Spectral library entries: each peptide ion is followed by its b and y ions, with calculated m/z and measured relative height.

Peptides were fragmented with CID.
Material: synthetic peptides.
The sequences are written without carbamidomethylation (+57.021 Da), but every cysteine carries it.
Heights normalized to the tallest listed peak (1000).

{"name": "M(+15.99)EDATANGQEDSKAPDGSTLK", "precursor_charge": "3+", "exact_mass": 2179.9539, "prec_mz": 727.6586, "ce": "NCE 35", "mz_array": [260.197, 277.085, 310.666, 359.193, 392.112, 394.711, 458.759, 463.149, 502.275, 505.298, 559.788, 564.197, 620.325, 624.309, 635.234, 688.339, 697.280, 717.378, 749.277, 773.871, 788.415, 809.389, 838.839, 859.913, 895.432, 916.510, 934.357, 952.945, 1003.542, 1017.931, 1118.569, 1178.427, 1247.611], "intensity_array": [20, 80, 20, 30, 130, 10, 10, 100, 60, 130, 50, 60, 20, 40, 40, 40, 20, 510, 20, 380, 130, 640, 30, 740, 560, 20, 10, 1000, 40, 100, 10, 30, 10], "ann": ["y2", "b2", "y6++", "y7++", "b3", "y8++", "y9++", "b4", "y10++", "y5", "y11++", "b5", "y6", "y12++", "b6", "y13++", "b13++", "y7", "b7", "y15++", "y8", "y16++", "b16++", "y17++", "y18++", "y9", "b9", "y19++", "y10", "b20++", "y11", "b11", "y12"]}

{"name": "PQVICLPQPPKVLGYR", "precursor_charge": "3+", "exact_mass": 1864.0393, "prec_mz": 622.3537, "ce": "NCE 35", "mz_array": [198.106, 226.119, 325.187, 395.204, 438.271, 465.282, 508.288, 529.311, 577.838, 598.302, 607.356, 634.380, 711.386, 714.395, 770.937, 820.471, 832.504, 845.971, 884.501, 929.557, 936.497, 1154.668], "intensity_array": [10, 160, 100, 20, 50, 210, 20, 10, 200, 40, 20, 70, 90, 330, 510, 1000, 40, 10, 100, 140, 50, 40], "ann": ["y3++", "b2", "b3", "y3", "b4", "y8++", "y4", "y9++", "y10++", "b5", "y5", "y11++", "b6", "y12++", "y13++", "y14++", "y7", "b15++", "y15++", "y8", "b8", "y10"]}

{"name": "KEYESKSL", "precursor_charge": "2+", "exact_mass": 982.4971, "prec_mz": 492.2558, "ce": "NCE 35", "mz_array": [219.134, 258.145, 275.629, 347.229, 383.193, 421.208, 426.709, 428.208, 434.261, 550.251, 563.304, 637.283, 726.367, 765.378, 852.410, 855.409], "intensity_array": [400, 80, 10, 50, 80, 80, 270, 30, 270, 160, 70, 130, 430, 1000, 20, 590], "ann": ["y2", "b2", "b4++", "y3", "b6++", "b3", "b7++", "y7++", "y4", "b4", "y5", "b5", "y6", "b6", "b7", "y7"]}

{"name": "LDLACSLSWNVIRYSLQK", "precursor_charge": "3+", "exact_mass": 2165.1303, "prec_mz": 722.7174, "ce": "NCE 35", "mz_array": [229.118, 342.202, 413.239, 560.827, 573.270, 638.351, 653.867, 660.302, 697.383, 753.925, 773.386, 797.441, 860.418, 877.456, 912.975, 969.517, 1027.030], "intensity_array": [40, 60, 40, 30, 30, 10, 40, 20, 110, 120, 20, 400, 10, 1000, 700, 580, 190], "ann": ["b2", "b3", "b4", "y9++", "b5", "y5", "y10++", "b6", "y11++", "y12++", "b7", "y13++", "b8", "y14++", "y15++", "y16++", "y17++"]}

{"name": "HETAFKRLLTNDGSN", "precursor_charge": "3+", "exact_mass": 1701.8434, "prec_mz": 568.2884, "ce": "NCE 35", "mz_array": [220.093, 267.109, 277.114, 392.141, 435.733, 439.194, 492.275, 495.254, 506.184, 548.817, 559.302, 586.262, 599.341, 607.232, 656.362, 713.875, 714.357, 718.878, 720.316, 742.386, 783.400, 785.902], "intensity_array": [30, 60, 20, 10, 20, 20, 30, 40, 30, 130, 80, 20, 80, 30, 140, 220, 230, 90, 40, 290, 110, 1000], "ann": ["y2", "b2", "y3", "y4", "b7++", "b4", "b8++", "y9++", "y5", "b9++", "y10++", "b5", "b10++", "y6", "b11++", "b12++", "b6", "y13++", "y7", "b13++", "y14++", "b14++"]}

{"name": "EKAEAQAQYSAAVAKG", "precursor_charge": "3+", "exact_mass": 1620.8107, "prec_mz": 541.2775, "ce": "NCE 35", "mz_array": [204.134, 223.142, 229.616, 265.134, 275.171, 302.177, 329.182, 364.682, 374.240, 383.708, 428.712, 445.277, 447.738, 458.225, 483.256, 510.243, 516.314, 529.262, 547.285, 553.759, 582.804, 589.278, 603.346, 624.796, 647.325, 657.320, 674.331, 682.844, 709.849, 728.357, 746.891, 766.409, 773.897, 856.416, 894.468, 965.505, 1019.479], "intensity_array": [30, 20, 30, 10, 80, 10, 90, 50, 80, 70, 120, 200, 480, 90, 170, 560, 1000, 210, 30, 40, 60, 90, 220, 90, 50, 120, 210, 160, 350, 90, 60, 260, 110, 40, 100, 20, 10], "ann": ["y2", "y5++", "b4++", "b5++", "y3", "y7++", "b3", "b7++", "y4", "y8++", "b8++", "y5", "y9++", "b4", "y10++", "b9++", "y6", "b5", "y11++", "b10++", "y12++", "b11++", "y7", "b12++", "y13++", "b6", "b13++", "y14++", "b14++", "b7", "y15++", "y8", "b15++", "b8", "y9", "y10", "b9"]}

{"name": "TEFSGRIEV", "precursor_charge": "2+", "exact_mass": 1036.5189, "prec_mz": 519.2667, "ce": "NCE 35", "mz_array": [231.098, 247.129, 287.171, 360.213, 378.166, 396.206, 404.222, 460.727, 465.198, 468.743, 573.336, 660.367, 678.321, 791.405, 807.436, 920.447], "intensity_array": [370, 20, 10, 30, 90, 20, 150, 780, 60, 20, 130, 280, 50, 110, 1000, 110], "ann": ["b2", "y2", "y5++", "y3", "b3", "b7++", "y7++", "b8++", "b4", "y8++", "y5", "y6", "b6", "b7", "y7", "b8"]}

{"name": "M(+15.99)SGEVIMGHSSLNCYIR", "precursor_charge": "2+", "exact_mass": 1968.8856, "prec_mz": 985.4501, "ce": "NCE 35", "mz_array": [421.139, 451.266, 520.207, 575.277, 603.788, 611.297, 623.284, 633.291, 669.308, 725.340, 760.321, 764.332, 775.384, 821.353, 838.424, 839.906, 868.416, 898.394, 911.932, 925.456, 958.412, 1012.488, 1045.444, 1132.476, 1149.547, 1206.568, 1245.560, 1337.609, 1450.693, 1549.761, 1795.781], "intensity_array": [71, 71, 107, 36, 36, 143, 36, 107, 71, 322, 107, 71, 214, 71, 143, 71, 214, 107, 143, 250, 393, 643, 107, 71, 286, 1000, 71, 857, 536, 71, 143], "ann": ["b4", "y3", "b5", "y9++", "y10++", "y4", "b12++", "b6", "y11++", "y5", "b14++", "b7", "y13++", "b8", "y6", "y14++", "y15++", "b16++", "y16++", "y7", "b9", "y8", "b10", "b11", "y9", "y10", "b12", "y11", "y12", "y13", "b16"]}